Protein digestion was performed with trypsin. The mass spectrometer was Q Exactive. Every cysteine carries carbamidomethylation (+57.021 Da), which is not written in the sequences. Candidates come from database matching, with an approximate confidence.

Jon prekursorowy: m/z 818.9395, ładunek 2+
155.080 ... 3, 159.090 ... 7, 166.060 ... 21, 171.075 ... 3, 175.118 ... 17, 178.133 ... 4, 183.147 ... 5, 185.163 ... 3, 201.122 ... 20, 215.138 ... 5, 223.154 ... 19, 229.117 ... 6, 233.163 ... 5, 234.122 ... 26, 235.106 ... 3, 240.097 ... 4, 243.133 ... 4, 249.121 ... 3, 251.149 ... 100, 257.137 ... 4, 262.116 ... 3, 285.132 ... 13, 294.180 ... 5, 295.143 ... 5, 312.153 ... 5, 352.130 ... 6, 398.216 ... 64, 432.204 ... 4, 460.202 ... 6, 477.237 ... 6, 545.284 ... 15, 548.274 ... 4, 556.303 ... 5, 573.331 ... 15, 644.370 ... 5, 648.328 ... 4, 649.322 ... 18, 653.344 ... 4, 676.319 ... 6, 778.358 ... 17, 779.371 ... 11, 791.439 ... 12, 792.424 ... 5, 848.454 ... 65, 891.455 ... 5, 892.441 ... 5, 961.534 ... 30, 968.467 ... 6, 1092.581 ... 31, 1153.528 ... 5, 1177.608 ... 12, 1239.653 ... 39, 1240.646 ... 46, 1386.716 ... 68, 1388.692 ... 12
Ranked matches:
* LHFFMLGFAPLTSR (confidence 99%)
Mods: none | Formula: C79H117N19O17S | Cleavages seen: 9 of 13 | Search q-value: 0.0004
Peak identities: 175.12 is y1 | 215.14 is int(LT) | 223.15 is a2 | 251.15 is b2 | 257.14 is int(HF-CO) | 285.13 is int(HF) | 295.14 is int(FF) | 398.22 is b3 | 545.28 is b4 | 556.30 is y5-NH3 | 573.33 is y5 | 644.37 is y6 | 648.33 is a5 | 676.32 is b5 | 791.44 is y7 | 848.45 is y8 | 961.53 is y9 | 1092.58 is y10 | 1239.65 is y11 | 1240.65 is y11 isotope | 1386.72 is y12